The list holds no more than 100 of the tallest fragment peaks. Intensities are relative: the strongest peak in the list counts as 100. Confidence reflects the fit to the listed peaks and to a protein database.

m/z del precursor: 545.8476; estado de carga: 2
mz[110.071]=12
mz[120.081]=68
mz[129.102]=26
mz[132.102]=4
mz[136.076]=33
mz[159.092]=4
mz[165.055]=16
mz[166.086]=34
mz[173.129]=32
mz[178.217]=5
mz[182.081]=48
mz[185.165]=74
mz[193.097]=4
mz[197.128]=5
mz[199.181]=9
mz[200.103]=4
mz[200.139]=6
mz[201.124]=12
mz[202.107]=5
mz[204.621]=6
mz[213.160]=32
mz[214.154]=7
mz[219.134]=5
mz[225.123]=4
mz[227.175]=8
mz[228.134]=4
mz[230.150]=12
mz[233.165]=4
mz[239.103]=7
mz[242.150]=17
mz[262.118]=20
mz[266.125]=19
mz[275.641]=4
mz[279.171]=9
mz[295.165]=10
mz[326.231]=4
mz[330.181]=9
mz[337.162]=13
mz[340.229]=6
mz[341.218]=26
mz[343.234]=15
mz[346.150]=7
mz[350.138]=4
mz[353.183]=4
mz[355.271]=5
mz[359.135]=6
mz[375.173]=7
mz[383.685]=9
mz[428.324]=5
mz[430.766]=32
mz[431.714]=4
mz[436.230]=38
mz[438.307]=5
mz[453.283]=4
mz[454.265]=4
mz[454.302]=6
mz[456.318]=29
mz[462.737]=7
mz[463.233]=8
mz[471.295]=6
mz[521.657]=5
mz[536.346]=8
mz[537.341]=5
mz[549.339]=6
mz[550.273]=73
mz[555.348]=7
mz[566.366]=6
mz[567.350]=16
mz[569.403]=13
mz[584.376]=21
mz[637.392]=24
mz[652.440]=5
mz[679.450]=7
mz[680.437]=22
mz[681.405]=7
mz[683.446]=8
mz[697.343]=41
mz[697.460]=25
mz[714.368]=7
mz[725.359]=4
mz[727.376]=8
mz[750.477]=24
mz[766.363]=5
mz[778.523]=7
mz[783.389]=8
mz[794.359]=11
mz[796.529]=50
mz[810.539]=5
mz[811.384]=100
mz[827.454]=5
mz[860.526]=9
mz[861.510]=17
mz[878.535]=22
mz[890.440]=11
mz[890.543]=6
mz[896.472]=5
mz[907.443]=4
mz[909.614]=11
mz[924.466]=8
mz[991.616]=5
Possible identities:
* VLQITKIIY (confidence 0.99)
Bonds covered: 8 of 8 | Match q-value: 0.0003 | Taxon: Homo sapiens | Order not fixed by the main ion series: none
Assigned peaks: 136.08 is imm Y, 182.08 is y_1, 185.17 is a_2, 213.16 is b_2, 295.17 is y_2, 341.22 is b_3, 343.23 is int. ITK, 355.27 is int. KII, 430.77 is y_7-H2O^2, 454.30 is b_4, 456.32 is int. ITKI, 471.30 is int. QITK, 536.35 is y_4, 555.35 is b_5, 637.39 is y_5, 683.45 is b_6, 750.48 is y_6, 778.52 is b_7-H2O, 796.53 is b_7, 860.53 is y_7-H2O, 861.51 is y_7-NH3, 878.54 is y_7, 909.61 is b_8, 991.62 is y_8
Another precursor seems to contribute: HQAVNFNIF (2+, m/z 545.28): 166.09 is y_1, 266.13 is b_2, 279.17 is y_2, 337.16 is b_3, 436.23 is b_4, 550.27 is b_5, 697.34 is b_6, 811.38 is b_7, 924.47 is b_8

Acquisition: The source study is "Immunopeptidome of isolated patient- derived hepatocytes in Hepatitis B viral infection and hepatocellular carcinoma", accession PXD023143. The sample was sourced from Homo sapiens. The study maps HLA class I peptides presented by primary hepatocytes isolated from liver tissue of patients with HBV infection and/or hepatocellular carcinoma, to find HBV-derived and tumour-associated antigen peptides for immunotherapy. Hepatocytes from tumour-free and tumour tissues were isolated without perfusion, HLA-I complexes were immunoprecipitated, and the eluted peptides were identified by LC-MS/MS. Enzyme: none (no digestion step). MS/MS on Orbitrap Fusion Lumos, fragmentation by HCD.